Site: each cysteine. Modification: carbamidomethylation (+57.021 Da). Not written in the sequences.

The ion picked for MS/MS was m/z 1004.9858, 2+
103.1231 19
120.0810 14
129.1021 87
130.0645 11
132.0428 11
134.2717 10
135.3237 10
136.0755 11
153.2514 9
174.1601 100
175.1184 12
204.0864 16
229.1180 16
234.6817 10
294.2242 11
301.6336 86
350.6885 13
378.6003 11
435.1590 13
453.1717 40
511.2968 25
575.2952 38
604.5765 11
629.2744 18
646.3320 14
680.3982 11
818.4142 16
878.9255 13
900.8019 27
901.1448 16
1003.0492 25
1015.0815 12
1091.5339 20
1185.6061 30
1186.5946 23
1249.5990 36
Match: DITDTTIGTSWTAAPGM(+15.99)VR, 0.90
Mods: oxidation on M17 | Monoisotopic mass: 2007.9572 Da | Mass error: -0.1 ppm | Explained intensity: 23% | Backbone bonds with an ion: 7 of 18 | Measured neutral mass: 2007.957 Da | Order not fixed by the main ion series: D1-I2, T3-I7, G8-T9, S10-W11, T12-A13, P15-V18
What each peak is: y5 = 575.2952, y12 = 1249.5990, y5-CH4SO = 511.2968, y10 = 1091.5339, b6-H2O = 629.2744, b2 = 229.1180, y8 = 818.4142, y6 = 646.3320, y1 = 175.1184

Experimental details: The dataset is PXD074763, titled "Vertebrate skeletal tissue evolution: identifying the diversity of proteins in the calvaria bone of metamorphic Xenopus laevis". Organism(s): Xenopus laevis. The sample: material: calvaria bone (frontoparietal); time: stage NF60 (metamorphic tadpole). Digestion was done with trypsin. Instrument: Q Exactive HF-X; fragmentation: HCD.